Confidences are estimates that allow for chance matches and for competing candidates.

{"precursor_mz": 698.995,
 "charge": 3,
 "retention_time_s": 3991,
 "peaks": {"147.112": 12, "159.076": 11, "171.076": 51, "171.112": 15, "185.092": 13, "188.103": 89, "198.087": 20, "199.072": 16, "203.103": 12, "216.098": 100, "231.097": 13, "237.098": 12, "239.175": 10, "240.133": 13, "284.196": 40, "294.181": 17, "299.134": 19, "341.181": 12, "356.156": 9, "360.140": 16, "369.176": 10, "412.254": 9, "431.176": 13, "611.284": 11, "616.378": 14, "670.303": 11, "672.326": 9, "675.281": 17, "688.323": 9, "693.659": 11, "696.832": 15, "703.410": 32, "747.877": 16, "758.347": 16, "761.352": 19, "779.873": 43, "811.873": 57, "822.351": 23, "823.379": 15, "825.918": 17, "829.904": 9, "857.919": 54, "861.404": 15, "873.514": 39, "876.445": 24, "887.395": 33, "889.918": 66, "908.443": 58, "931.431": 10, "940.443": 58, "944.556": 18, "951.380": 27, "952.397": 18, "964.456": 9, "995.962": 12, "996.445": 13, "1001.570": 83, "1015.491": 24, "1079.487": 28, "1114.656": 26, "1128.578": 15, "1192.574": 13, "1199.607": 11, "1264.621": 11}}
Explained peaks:
- y1 +K, 147.112
- y2 +F, 294.181
- y5 +SM[+15.9949]M[+15.9949], 675.281
- y6 +F, 822.351
- y8 +KE, 1079.487
- y9 +L, 1192.574
- y11(2+) +EA, 696.832
- y12(2+) +E, 761.352
- y13(2+) +T, 811.873
- y14(2+) +V, 861.404
- y15(2+) +G, 889.918
- y16(2+) +T, 940.443
- b2 +NT, 216.098
- y5-CH4SO, 611.284
- y6-CH4SO, 758.347
- y7-CH4SO, 887.395
- y8-CH4SO, 1015.491
- y9-CH4SO, 1128.578
- y10-CH4SO, 1199.607
- y13-CH4SO(2+), 779.873
- y15-CH4SO(2+), 857.919
- y16-CH4SO(2+), 908.443
- y16-H2O(2+), 931.431
- b2-H2O, 198.087
- b2-NH3, 199.072
- b3-H2O, 299.134
- b4-H2O, 356.156
- a2, 188.103
- int TG, 159.076
- int TT-H2O, 185.092
- int TT, 203.103
- int TE, 231.097
- int TEE, 360.140
- int TEEA, 431.176
Top candidate: NTTGVTEEALKEFSM[+15.9949]M[+15.9949]FK
Confidence: 99%
Calculated monoisotopic mass: 2093.9649 Da; Cleavages seen: 12 of 17; Neutral mass: 2093.963 Da; Order not fixed by the main ion series: N1-T2, E8-A9, K11-E12, S14-M16
Probable co-eluting peptide: VAIIGAGISGLASIR [z=2] - b2 171.112, b3 284.196, y6 616.378, y7 703.410, y9 873.514, y10 944.556, y11 1001.570, y12 1114.656

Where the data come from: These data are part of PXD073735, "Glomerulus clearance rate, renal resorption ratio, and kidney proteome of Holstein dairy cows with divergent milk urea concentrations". Sample: Bos taurus. Sample details: strain: German Holstein; material: kidney cortex and medulla; medium: total mixed ration, 15% crude protein. Digest: trypsin. Analysis was carried out on Q Exactive HF.